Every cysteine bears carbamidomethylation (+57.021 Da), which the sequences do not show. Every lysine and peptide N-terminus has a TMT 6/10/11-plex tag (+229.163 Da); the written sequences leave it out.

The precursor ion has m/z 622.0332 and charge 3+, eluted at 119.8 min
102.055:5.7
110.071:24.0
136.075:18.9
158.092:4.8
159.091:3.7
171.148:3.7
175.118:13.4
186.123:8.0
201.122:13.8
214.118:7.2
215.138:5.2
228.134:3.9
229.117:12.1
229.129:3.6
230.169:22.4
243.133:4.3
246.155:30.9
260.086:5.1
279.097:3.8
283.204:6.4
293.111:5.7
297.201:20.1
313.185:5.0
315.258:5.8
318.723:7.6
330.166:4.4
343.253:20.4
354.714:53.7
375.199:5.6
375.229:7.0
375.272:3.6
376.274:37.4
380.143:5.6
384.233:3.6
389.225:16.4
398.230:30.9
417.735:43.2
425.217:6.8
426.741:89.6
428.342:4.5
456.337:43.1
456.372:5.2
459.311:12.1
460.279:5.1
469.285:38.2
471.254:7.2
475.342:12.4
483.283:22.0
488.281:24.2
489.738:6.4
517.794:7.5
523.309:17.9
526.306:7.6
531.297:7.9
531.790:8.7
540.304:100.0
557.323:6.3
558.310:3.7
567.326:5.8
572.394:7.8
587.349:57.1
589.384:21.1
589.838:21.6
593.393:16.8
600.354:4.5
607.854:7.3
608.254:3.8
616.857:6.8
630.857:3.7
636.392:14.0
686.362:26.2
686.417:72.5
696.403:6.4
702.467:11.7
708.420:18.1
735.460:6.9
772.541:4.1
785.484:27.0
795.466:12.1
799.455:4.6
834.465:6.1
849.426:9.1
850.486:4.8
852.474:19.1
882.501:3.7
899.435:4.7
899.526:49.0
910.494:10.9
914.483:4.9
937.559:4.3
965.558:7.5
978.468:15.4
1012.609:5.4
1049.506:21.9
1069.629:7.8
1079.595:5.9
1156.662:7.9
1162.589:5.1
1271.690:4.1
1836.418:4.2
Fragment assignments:
175.118 y1
246.155 y2
375.199 y3
488.281 y4
587.349 y5
686.417 y6
785.484 y7
899.526 y8
1012.609 y9
1069.629 y10
1156.662 y11
1271.690 y12
343.253 b1
456.337 b2
593.393 b3
297.201 b3^2
708.420 b4
354.714 b4^2
398.230 b5^2
852.474 b6
426.741 b6^2
965.558 b7
483.283 b7^2
1079.595 b8
540.304 b8^2
589.838 b9^2
158.092 y1-17
229.129 y2-17
471.254 y4-17
882.501 y8-17
389.225 b5-18^2
834.465 b6-18
417.735 b6-18^2
531.297 b8-18^2
531.790 b8-17^2
630.857 b10-17^2
315.258 a1
428.342 a2
937.559 a7
186.123 NV-28 internal
214.118 NV internal
215.138 LE-28 internal
228.134 LN internal
243.133 LE internal
260.086 DSG internal
313.185 NVV internal
102.055 Imm-E
110.071 Imm-H
230.169 tag ion
Likeliest peptide: LLHDSGLNVVVLEAR
Reliability: high, 99%
Not ruled out: none
PTMs: only the fixed ones; Molecular formula: C80[13C]4H143N22[15N]O24; Calculated monoisotopic mass: 1863.0781 Da; Precursor error: -0.2 ppm; Explained intensity: 67%; Bonds covered: 14 of 14; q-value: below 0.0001; Source protein: Amine oxidase (MAOB, A0ABI7VS46); Location: 24-38; Stretches of unproven order: none

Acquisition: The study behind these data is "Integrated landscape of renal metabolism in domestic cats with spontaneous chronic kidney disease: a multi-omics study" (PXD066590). The specimen is from Felis catus. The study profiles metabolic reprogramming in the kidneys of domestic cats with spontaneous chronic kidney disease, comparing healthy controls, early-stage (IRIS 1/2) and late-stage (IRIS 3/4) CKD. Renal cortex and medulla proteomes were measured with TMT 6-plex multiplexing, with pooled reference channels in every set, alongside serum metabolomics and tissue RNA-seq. Sample conditions: material: kidney cortex. Digest: trypsin. Mass spectrometer: Orbitrap Fusion Lumos.